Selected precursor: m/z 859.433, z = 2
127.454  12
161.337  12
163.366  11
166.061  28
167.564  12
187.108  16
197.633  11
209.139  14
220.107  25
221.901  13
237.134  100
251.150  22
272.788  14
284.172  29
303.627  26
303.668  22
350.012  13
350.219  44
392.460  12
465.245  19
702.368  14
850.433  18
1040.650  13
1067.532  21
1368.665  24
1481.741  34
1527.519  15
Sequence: VHLDK(+58.01)AQQNNVEHK
Est. probability: 0.40
Peak assignments:
ion	m/z
y2+	284.17
y9+	1067.53
y11+	1368.67
y12+	1481.74
b2+	237.13
b3+	350.22
b4+	465.25
b7+	850.43
a2+	209.14
HL internal	251.15

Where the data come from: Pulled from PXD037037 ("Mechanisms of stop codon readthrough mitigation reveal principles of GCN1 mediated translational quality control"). The study's record names Caenorhabditis elegans and Homo sapiens. Peptides were produced with trypsin as the protease. The mass spectrometer used was Q Exactive HF, with HCD as the fragmentation method.